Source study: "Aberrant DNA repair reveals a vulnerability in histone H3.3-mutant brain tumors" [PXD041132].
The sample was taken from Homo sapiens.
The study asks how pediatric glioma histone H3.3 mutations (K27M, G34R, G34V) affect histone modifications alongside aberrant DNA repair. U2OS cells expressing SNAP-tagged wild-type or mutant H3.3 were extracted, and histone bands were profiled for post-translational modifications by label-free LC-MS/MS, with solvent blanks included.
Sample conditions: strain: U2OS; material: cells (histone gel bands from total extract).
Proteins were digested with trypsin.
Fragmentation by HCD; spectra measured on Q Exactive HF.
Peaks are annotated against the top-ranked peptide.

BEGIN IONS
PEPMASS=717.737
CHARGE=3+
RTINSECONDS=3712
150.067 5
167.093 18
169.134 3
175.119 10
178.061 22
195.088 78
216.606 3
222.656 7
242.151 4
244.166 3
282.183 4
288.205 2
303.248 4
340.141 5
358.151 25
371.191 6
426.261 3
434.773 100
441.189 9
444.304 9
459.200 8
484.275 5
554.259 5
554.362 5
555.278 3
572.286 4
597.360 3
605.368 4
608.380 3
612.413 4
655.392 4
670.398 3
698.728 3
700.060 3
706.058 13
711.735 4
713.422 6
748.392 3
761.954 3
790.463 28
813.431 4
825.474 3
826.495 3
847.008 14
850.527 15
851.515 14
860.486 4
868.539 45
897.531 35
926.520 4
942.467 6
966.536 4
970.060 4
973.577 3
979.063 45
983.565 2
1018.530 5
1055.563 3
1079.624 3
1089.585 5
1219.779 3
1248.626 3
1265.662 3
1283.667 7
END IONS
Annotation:
| m/z | ion |
|---|---|
| 175.119 | y1 |
| 288.205 | y2 |
| 444.304 | y3 |
| 222.656 | y3(2+) |
| 868.539 | y7 |
| 434.773 | y7(2+) |
| 983.565 | y8 |
| 605.368 | y10(2+) |
| 761.954 | y12(2+) |
| 790.463 | y13(2+) |
| 847.008 | y14(2+) |
| 897.531 | y15(2+) |
| 979.063 | y16(2+) |
| 698.728 | y17(3+) |
| 195.088 | b2 |
| 358.151 | b3 |
| 459.200 | b4 |
| 572.286 | b5 |
| 813.431 | b7 |
| 942.467 | b8 |
| 1055.563 | b9 |
| 1283.667 | b11 |
| 655.392 | y5-17 |
| 850.527 | y7-18 |
| 851.515 | y7-17 |
| 426.261 | y7-17(2+) |
| 966.536 | y8-17 |
| 1079.624 | y9-17 |
| 970.060 | y16-18(2+) |
| 340.141 | b3-18 |
| 441.189 | b4-18 |
| 1265.662 | b11-18 |
| 167.093 | a2 |
| 711.735 | prec-18(3+) |
| 242.151 | internal-GK(prop) |
| 371.191 | internal-GK(prop)E |
| 484.275 | internal-IGK(prop)E |
Best candidate: GHYTIGK(prop)EIIDPVLDRIR
Match confidence: very likely, 90%
Not ruled out: nothing close
Intensity explained: 81%
Bond coverage: 14 of 17
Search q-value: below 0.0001
Source protein: Tubulin alpha-4A chain (TUBA4A, P68366)
Location: 106-123
Precursor neutral mass: 2150.189 Da
Stretches of unproven order: P12-D15